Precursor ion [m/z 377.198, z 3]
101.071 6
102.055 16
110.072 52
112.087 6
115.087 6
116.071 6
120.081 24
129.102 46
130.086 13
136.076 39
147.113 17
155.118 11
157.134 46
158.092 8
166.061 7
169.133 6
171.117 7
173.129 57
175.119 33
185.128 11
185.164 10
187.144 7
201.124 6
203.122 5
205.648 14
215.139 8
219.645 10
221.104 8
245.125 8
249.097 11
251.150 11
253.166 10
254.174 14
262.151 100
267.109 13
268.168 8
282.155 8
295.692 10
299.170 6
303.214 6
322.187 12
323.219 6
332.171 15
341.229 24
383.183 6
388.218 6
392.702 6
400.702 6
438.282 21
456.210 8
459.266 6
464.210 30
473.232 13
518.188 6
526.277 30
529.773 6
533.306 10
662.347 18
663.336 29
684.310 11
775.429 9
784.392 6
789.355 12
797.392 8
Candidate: ALRPPMSDSR
Confidence: 0.99
Molecular formula: C46H80N16O15S
Calculated monoisotopic mass: 1128.5710 Da
Share of listed intensity explained: 36%
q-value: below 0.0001
Protein match: EF-hand domain-containing protein (DPMN_091653, A0A9D4R067)
Precursor neutral mass: 1128.572 Da
Assignments:
112.087	Imm-R-NH3
157.134	a2
158.092	y1-NH3
171.117	b3++
175.119	y1
185.128	b2
219.645	b4++
245.125	y2-NH3
262.151	y2
268.168	b5++
323.219	b3-H2O
341.229	b3
438.282	b4
464.210	y4
473.232	y8++
518.188	int. PMSDS
529.773	y9++
789.355	y7

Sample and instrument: Sampled organism(s): Dreissena rostriformis bugensis. Experimental condition: material: digestive gland. Peptides were generated by digestion with trypsin. These spectra were measured on Q Exactive HF-X.